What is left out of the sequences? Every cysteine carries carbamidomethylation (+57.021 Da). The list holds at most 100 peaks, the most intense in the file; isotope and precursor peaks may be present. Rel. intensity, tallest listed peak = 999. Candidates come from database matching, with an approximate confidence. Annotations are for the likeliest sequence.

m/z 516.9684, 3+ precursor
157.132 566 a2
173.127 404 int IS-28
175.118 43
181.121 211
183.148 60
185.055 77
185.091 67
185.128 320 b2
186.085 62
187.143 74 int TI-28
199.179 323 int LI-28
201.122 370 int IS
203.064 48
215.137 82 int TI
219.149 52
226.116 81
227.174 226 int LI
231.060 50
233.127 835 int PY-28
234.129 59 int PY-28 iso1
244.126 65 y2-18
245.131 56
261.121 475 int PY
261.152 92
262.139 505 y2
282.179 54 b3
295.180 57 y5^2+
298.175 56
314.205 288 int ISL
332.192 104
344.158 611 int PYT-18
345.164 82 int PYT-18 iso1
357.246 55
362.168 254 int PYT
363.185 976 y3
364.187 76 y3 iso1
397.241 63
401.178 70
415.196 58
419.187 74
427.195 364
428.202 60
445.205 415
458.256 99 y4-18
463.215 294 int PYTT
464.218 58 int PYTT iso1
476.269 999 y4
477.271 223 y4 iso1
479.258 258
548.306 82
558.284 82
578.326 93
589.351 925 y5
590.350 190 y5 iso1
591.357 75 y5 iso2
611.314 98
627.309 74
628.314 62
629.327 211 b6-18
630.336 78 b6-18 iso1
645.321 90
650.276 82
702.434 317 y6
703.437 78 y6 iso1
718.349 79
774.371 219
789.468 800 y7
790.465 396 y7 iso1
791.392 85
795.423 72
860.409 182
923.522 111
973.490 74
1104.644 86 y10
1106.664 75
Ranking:
1. LAPYTTISLILTDK [0.99]
Modifications: none; Chemical formula: C72H121N15O22; Precursor error: +1.5 ppm; Backbone bonds with an ion: 9 of 13; Measured neutral mass: 1547.883 Da

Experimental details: Proteolysis was carried out with trypsin. Which instrument? Q Exactive.